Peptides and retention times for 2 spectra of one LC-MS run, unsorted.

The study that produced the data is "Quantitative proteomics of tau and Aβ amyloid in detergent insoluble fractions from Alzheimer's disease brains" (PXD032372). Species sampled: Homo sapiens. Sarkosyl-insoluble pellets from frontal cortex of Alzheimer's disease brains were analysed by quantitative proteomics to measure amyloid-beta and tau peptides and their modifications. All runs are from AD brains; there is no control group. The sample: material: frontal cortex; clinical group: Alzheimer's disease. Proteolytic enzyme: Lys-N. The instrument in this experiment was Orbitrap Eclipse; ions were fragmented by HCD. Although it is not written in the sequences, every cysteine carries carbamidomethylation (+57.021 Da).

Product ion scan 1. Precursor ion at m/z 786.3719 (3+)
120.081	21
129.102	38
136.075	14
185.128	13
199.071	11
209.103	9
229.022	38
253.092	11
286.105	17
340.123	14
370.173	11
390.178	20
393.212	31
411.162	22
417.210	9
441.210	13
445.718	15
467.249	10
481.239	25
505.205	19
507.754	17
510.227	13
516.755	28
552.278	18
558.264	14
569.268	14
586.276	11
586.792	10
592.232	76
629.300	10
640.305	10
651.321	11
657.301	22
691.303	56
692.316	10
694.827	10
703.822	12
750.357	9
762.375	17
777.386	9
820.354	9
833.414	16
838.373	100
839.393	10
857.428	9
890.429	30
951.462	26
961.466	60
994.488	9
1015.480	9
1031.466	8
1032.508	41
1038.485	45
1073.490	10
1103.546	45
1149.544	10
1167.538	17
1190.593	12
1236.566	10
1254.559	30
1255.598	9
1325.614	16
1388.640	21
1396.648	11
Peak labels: 120.081 [Imm-F], 136.075 [Imm-Y], 209.103 [internal HA], 253.092 [internal N[+0.9840]H], 340.123 [internal SN[+0.9840]H], 370.173 [internal PSGQ], 390.178 [y3], 393.212 [b3], 411.162 [internal SN[+0.9840]HA], 417.210 [b8(2+)], 441.210 [internal PSGQA], 445.718 [b9(2+)], 481.239 [b10(2+)], 505.205 [y4], 507.754 [b11-18(2+)], 516.755 [b11(2+)], 552.278 [b12(2+)], 586.792 [b13-18(2+)], 592.232 [y5], 651.321 [b14-18(2+)], 691.303 [y6], 694.827 [b15-18(2+)], 703.822 [b15(2+)], 762.375 [b7], 820.354 [y7-18], 833.414 [b8], 838.373 [y7], 890.429 [b9], 951.462 [y8], 961.466 [b10], 1015.480 [b11-17], 1032.508 [b11], 1038.485 [y9], 1103.546 [b12], 1167.538 [y10], 1190.593 [b13], 1236.566 [y11-18], 1254.559 [y11], 1325.614 [y12], 1388.640 [b15-18], 1396.648 [y13]
Candidates, best first: {"KYTPSGQAGAAASESLFVSN[+0.9840]HAY": "99%"}
RT (min): 65.6

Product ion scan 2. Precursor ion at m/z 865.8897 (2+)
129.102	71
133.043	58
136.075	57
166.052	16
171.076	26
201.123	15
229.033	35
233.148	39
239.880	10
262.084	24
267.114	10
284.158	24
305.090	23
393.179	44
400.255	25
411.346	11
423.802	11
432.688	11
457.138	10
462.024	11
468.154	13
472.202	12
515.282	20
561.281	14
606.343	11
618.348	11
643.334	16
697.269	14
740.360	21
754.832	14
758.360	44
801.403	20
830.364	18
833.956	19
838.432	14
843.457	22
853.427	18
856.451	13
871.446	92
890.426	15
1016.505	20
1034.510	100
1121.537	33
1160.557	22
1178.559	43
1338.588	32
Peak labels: 133.043 [Imm-C(cam)], 136.075 [Imm-Y], 201.123 [internal SL], 233.148 [y2], 262.084 [internal CT], 305.090 [internal SGC], 393.179 [y3], 400.255 [b4], 468.154 [internal YSGC], 515.282 [b5], 561.281 [b11(2+)], 643.334 [b7], 697.269 [y6], 740.360 [b8-18], 758.360 [b8], 843.457 [a9], 853.427 [b9-18], 871.446 [b9], 1016.505 [b10-18], 1034.510 [b10], 1121.537 [b11], 1160.557 [b12-18], 1178.559 [b12], 1338.588 [b13]
Candidates, best first: {"KASLN[+0.9840]GADIYSGCCTL": "98%"}
RT (min): 70.5